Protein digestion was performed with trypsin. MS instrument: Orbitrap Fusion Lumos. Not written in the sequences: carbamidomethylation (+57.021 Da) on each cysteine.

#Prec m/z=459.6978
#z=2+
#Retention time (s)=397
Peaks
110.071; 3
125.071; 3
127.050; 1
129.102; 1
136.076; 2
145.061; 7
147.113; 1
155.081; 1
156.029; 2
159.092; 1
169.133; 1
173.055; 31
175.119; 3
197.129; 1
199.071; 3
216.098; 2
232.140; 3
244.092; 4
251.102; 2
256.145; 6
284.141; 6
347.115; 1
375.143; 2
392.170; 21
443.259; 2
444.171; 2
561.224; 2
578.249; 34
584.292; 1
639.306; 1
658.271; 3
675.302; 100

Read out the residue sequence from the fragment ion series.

A neutral mass of 917.381 Da follows from the precursor at m/z 459.6978 with charge 2+.

y ions, from the C-terminus, starting at water plus a proton (19.018):
y1 175.119: +156.101 = R
y2 232.140: +57.021 = G
y3 392.170: +160.030 = C(+57.02)
y4 578.249: +186.079 = W
y5 675.302: +97.053 = P
From: last y ion; to: whole peptide (MH+); difference: 243.09 = a gap, perhaps D + Q, or E + N, or G + W

With a proton (1.007) as the starting point, the b ladder from the N-terminus reads:
b2 173.055: +172.048 = a gap, perhaps D + G
b3 244.092: +71.037 = A

These singly charged ions give only part of the sequence: (172.048 Da)APWCGR.

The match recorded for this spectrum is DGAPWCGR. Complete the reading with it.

172.048 = DG (calculated 172.048)
Total: 917.381 Da calculated, 917.381 Da from the precursor.

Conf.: high
Fragment matches: 675.302 y5; 578.249 y4; 173.055 b2; 392.170 y3; 145.061 a2; 256.145 internal-PW-CO; 284.141 internal-PW; 244.092 b3; 658.271 y5-NH3; 232.140 y2; 175.119 y1; 375.143 y3-NH3; 561.224 y4-NH3; 216.098 a3; 444.171 internal-PWC; 159.092 W immonium; 347.115 internal-WC